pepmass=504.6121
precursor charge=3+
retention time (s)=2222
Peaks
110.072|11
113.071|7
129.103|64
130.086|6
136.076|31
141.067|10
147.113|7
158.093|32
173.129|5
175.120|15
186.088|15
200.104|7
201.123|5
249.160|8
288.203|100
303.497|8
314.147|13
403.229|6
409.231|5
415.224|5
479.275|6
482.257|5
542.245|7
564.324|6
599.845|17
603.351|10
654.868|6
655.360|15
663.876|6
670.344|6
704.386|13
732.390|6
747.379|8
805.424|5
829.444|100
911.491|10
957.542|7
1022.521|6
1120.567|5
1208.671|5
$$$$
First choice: NAQAGLKPESIDIR - 0.99
Modified residues: none | Formula: C64H110N20O22 | Organism: Drosophila melanogaster
Identified fragments: y2 at 288.203 | y7 at 829.444 | a2 at 158.093 | y11++ at 599.845 | b2 at 186.088 | y12-NH3++ at 655.360 | y1 at 175.120 | b3 at 314.147 | y5 at 603.351 | internal-PESID at 542.245 | y8 at 957.542 | internal-AQ at 200.104 | y10++ at 564.324 | y8++ at 479.275 | y12++ at 663.876 | y3 at 403.229 | y6 at 732.390 | y12-H2O++ at 654.868 | y7++ at 415.224 | internal-SI-CO at 173.129 | internal-SI at 201.123

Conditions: This one is from Drosophila melanogaster. Experimental condition: material: cultured cells; medium: Schneider's Drosophila medium; time: 48 h. Digestion: trypsin. The spectra come from Q Exactive HF, and fragmentation was by HCD.